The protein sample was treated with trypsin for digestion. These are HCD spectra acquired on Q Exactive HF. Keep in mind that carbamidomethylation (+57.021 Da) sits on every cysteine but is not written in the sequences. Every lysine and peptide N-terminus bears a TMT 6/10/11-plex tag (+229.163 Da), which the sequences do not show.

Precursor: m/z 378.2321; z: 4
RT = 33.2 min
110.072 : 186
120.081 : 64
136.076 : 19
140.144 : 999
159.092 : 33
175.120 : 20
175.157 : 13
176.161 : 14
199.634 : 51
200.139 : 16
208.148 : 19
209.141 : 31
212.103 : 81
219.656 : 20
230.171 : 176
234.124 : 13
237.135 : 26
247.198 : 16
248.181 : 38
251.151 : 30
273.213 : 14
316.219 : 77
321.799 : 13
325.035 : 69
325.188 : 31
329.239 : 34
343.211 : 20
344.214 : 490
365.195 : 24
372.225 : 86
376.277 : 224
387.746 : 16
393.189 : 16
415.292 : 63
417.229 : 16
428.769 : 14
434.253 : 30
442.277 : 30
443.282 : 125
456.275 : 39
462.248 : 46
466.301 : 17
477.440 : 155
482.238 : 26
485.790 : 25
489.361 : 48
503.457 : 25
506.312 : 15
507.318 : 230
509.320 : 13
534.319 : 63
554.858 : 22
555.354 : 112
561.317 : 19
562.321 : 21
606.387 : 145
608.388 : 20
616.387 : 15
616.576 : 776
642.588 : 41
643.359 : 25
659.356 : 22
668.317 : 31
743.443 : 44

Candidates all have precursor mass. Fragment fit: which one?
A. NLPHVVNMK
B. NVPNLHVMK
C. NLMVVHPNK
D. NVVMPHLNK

NVPNLHVMK, labeled B. Matching b and y ions: 3 for A, 10 for B, 2 for C and 4 for D.

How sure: 99%
Ion assignments:
110.072,immonium H
230.171,intact tag
316.219,a1
325.188,internal PNL
344.214,b1
365.195,internal NLH
372.225,y4++
376.277,y1
415.292,a2
428.769,y5++
443.282,b2
462.248,internal PNLH
485.790,y6++
507.318,y2
534.319,y7++
561.317,internal PNLHV
606.387,y3
743.443,y4